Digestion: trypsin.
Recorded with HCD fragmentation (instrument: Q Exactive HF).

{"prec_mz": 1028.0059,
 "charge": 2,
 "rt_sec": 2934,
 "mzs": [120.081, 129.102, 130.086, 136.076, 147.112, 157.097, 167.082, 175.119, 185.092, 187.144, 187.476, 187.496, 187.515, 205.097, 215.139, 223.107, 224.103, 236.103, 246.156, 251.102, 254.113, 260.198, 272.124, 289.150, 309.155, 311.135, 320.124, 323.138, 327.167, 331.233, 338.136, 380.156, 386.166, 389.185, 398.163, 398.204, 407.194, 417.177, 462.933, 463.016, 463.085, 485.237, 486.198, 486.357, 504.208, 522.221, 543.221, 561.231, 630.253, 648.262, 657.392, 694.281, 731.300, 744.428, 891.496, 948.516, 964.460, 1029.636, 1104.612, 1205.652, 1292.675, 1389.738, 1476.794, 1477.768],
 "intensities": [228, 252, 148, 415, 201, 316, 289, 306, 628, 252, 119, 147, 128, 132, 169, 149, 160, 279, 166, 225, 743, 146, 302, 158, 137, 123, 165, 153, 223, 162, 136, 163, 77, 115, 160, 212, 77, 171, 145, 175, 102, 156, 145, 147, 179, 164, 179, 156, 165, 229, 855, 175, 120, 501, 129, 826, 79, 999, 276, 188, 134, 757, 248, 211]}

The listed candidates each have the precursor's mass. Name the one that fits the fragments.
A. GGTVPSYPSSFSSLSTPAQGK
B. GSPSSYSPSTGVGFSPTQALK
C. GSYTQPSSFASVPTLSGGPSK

(B)
Match counts for b and y ions: 1 for A, 12 for B and 1 for C.

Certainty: almost certain
Peak annotations: 120.081 -> immonium F, 129.102 -> y1-H2O, 130.086 -> y1-NH3, 136.076 -> immonium Y, 147.112 -> y1, 224.103 -> b3-H2O, 254.113 -> internal SPS-H2O, 260.198 -> y2, 272.124 -> internal SPS, 309.155 -> internal PTQ-H2O, 311.135 -> b4-H2O, 320.124 -> internal SSY-H2O, 327.167 -> internal PTQ, 331.233 -> y3, 338.136 -> internal SSY, 389.185 -> internal GFSP, 398.163 -> b5-H2O, 398.204 -> internal PTQA, 522.221 -> internal PSSYS, 561.231 -> b6-H2O, 648.262 -> b7-H2O, 657.392 -> y6, 744.428 -> y7, 891.496 -> y8, 948.516 -> y9, 1104.612 -> y11, 1205.652 -> y12, 1292.675 -> y13, 1389.738 -> y14, 1476.794 -> y15